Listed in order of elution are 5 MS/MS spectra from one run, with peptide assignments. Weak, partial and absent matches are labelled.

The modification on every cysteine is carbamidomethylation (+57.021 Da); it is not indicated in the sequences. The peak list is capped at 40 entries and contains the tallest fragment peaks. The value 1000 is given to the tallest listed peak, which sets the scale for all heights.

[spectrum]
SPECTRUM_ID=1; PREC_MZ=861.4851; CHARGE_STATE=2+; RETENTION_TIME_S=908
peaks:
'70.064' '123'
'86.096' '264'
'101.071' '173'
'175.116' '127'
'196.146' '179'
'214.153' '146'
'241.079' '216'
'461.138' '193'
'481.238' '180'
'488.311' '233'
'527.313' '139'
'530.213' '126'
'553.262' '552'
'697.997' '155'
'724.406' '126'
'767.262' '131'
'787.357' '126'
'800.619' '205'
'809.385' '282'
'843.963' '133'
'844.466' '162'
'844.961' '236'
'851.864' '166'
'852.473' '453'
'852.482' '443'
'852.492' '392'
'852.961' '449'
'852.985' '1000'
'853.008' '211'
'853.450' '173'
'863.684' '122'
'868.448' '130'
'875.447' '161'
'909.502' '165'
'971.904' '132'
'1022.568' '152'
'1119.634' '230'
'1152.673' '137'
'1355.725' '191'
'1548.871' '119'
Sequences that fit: {"QLQEALLQQERPIR": "55%", "none of these": "45%"}
Precursor neutral mass: 1720.956 Da
Identified fragments:
70.06	immonium P
86.10	immonium L/I
101.07	a1
175.12	y1
214.15	a2
481.24	b4-18
553.26	b5-17
852.48	parent-18^2
852.99	parent-17^2
909.50	y7-17
1022.57	y8-17
1152.67	y9

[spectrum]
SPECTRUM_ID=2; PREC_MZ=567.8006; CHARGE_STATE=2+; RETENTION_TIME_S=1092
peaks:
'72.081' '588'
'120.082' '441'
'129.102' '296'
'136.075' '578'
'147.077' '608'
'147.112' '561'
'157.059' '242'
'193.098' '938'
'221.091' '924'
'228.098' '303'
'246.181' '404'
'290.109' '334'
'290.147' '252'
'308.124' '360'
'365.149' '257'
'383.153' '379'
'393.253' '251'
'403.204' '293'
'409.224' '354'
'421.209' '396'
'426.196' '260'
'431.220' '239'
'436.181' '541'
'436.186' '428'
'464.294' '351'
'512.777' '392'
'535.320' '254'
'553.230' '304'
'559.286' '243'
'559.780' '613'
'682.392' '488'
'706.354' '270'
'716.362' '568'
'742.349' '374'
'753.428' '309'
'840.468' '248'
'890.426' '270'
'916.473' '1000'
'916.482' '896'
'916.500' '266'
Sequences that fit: {"QPS[Dehydrated]SAFAAFVK": "70%", "QPSS[Dehydrated]AFAAFVK": "5%", "none of these": "25%"}
Precursor neutral mass: 1133.587 Da
Identified fragments (first sequence):
72.08	immonium V
120.08	immonium F
129.10	y1-18
147.11	y1
228.10	int(S[Dehydrated]SA)
246.18	y2
290.15	int(AFA)
365.15	b4-17
393.25	y3
436.18	b5-17
464.29	y4
535.32	y5
559.29	parent-17^2
682.39	y6
742.35	b8
753.43	y7
840.47	y8

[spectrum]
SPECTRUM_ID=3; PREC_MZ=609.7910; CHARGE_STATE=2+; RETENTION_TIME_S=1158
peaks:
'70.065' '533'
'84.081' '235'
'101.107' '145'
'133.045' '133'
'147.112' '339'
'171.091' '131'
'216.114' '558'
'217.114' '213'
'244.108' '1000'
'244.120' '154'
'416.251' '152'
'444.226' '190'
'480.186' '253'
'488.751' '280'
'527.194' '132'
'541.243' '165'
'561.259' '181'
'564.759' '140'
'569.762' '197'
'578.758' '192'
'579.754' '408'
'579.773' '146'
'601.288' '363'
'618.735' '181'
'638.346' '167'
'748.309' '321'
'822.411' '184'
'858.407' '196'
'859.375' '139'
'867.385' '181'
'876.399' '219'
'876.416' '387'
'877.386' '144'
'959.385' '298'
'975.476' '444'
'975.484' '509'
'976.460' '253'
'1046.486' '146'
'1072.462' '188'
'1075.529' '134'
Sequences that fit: {"GWVTDGFSSLK, carrying a sodium ion in place of a proton (+21.982 Da) at an undetermined site": "90%"}
Precursor neutral mass: 1217.567 Da
Identified fragments:
84.08	immonium K-17
101.11	immonium K
147.11	y1
216.11	a2
244.11	b2
416.25	y4-18
444.23	b4
601.29	parent-17^2
638.35	y6
858.41	y8-18
859.38	y8-17
876.40	y8
959.39	b9
975.48	y9
1072.46	b10

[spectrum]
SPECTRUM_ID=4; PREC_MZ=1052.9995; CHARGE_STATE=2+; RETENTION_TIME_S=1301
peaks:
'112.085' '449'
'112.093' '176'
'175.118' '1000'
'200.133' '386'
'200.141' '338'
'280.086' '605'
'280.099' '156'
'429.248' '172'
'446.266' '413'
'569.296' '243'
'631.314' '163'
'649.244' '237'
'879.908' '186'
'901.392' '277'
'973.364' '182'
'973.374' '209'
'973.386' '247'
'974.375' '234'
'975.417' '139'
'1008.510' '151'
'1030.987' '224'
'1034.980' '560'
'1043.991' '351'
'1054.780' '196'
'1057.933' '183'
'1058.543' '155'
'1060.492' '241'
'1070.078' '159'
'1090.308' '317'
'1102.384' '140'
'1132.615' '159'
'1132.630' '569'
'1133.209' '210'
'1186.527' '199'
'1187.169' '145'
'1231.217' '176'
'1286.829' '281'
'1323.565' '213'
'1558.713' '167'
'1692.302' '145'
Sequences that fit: unassigned
Precursor neutral mass: 2103.984 Da

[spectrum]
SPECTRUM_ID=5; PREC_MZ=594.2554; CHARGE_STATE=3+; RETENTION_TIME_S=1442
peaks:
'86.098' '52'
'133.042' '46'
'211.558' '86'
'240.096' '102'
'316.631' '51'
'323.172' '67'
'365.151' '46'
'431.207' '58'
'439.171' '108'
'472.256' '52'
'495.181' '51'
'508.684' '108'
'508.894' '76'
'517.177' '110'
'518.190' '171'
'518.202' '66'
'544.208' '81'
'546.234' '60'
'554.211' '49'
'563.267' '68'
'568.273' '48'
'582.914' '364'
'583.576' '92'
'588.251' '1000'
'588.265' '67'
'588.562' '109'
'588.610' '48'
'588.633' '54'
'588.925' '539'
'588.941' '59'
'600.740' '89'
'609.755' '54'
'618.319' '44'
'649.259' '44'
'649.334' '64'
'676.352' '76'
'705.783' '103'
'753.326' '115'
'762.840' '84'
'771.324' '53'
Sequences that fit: {"EQLGEFYEALDCLR, carrying a calcium ion in place of two protons (+37.947 Da) at an undetermined site": "40%", "none of these": "60%"}
Precursor neutral mass: 1779.744 Da
Identified fragments:
86.10	immonium L/I
133.04	immonium C(cam)
240.10	b2-18
431.21	y3-17
546.23	y4-17
563.27	y4
588.25	parent-18^3
676.35	y5
705.78	y11^2
753.33	y12-18^2

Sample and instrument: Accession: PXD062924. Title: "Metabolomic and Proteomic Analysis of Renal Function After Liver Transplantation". The sample originates from Homo sapiens. Serum from liver transplant recipients with normal or impaired kidney function after transplantation, plus one patient whose kidney function recovered, was profiled by untargeted metabolomics and proteomics at 2 and 5 weeks post-transplant. The runs deposited here are repeated iterative MS/MS acquisitions of a pooled, albumin and immunoglobulin depleted serum digest used for peptide identification. Serum digested with EasyPep kit; pooled serum depleted of HSA/immunoglobulin; reversed-phase AdvanceBio peptide mapping column, 0.1% formic acid/acetonitrile 51 min gradient; Agilent Q-TOF 6546, positive ESI, iterative MS/MS on pooled sample. Recorded for this sample: run type: pooled QC; method: iterative MS/MS, 8 µl injection, HSA/immunoglobulin depleted. Enzyme: trypsin. Fragmentation | CID.